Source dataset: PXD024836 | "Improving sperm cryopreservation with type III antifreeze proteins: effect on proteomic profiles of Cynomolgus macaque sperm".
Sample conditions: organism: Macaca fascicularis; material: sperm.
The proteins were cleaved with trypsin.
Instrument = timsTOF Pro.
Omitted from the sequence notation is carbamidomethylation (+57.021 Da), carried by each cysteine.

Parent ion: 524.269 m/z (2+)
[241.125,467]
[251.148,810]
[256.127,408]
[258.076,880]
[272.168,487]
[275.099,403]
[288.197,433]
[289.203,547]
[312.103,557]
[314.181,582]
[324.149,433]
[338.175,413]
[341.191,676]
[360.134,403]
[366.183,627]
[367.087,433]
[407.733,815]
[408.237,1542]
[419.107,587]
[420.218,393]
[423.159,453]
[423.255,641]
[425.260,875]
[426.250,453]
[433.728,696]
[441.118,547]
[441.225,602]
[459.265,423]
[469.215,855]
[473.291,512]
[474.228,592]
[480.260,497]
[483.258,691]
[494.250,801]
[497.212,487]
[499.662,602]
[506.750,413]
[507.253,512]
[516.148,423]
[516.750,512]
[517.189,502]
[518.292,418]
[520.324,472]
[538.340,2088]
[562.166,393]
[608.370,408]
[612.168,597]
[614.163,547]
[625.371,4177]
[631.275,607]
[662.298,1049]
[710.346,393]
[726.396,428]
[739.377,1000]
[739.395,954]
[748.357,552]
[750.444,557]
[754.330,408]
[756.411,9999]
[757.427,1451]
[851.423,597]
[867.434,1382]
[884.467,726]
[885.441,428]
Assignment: YQMSIHLR
Certainty: near certain
Bonds covered: 6 of 7
Measured neutral mass: 1046.523 Da
Order not shown by the fragments: L7-R8
Fragment assignments: 756.411 is y6 | 625.371 is y5 | 538.340 is y4 | 867.434 is y7-NH3 | 739.377 is y6-NH3 | 425.260 is y3 | 469.215 is internal MSIH | 251.148 is internal IH | 884.467 is y7 | 433.728 is y7-H2O^2 | 288.197 is y2 | 275.099 is b2-NH3